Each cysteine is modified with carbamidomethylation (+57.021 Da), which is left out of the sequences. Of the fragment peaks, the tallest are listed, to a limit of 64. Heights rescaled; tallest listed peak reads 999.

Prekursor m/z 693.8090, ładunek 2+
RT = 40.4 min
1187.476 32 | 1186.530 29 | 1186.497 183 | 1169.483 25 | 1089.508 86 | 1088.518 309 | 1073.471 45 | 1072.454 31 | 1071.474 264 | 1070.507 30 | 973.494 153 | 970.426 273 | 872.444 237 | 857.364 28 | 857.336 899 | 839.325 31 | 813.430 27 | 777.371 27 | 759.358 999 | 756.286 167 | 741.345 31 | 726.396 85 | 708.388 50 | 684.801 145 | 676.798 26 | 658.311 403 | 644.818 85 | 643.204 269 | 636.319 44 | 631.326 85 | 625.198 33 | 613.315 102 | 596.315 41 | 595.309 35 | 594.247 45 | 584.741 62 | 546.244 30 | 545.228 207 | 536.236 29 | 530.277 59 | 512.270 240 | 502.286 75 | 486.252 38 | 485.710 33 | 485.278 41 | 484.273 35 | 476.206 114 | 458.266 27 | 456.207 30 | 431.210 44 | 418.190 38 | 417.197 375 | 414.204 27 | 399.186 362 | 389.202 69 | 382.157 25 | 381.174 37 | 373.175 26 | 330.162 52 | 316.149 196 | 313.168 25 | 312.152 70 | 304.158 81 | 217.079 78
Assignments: 304.158 -> y2+, 476.206 -> y4+, 643.204 -> y5+, 756.286 -> y6+, 857.336 -> y7+, 970.426 -> y8+, 485.710 -> y8++, 1071.474 -> y9+, 536.236 -> y9++, 1186.497 -> y10+, 316.149 -> b3+, 417.197 -> b4+, 530.277 -> b5+, 631.326 -> b6+, 545.228 -> y5-H3PO4+, 625.198 -> y5-H2O+, 658.311 -> y6-H3PO4+, 759.358 -> y7-H3PO4+, 839.325 -> y7-H2O+, 872.444 -> y8-H3PO4+, 973.494 -> y9-H3PO4+, 1088.518 -> y10-H3PO4+, 1169.483 -> y10-NH3+, 584.741 -> y10-H2O++, 399.186 -> b4-H2O+, 512.270 -> b5-H2O+, 613.315 -> b6-H2O+, 726.396 -> b7-H2O+, 813.430 -> b8-H3PO4+, 389.202 -> a4+, 502.286 -> a5+, 644.818 -> p-H3PO4++, 684.801 -> p-H2O++, 217.079 -> int. DT, 312.152 -> int. LDT-H2O, 330.162 -> int. LDT, 431.210 -> int. DTIT
Top candidate: SLDTITLS[Phospho]GDER (secure)
Modified residues: phosphorylation on S8 | Formula: C53H92N15O26P | Precursor mass error: -3.0 ppm | Matched intensity: 88% | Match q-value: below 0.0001 | Source protein: Tandem C2 domains nuclear protein (TC2N, Q8N9U0) | Protein positions: 211-222 | Species: Homo sapiens

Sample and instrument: The sample was prepared from Homo sapiens. Proteolytic enzyme: trypsin. Data acquired on autoflex.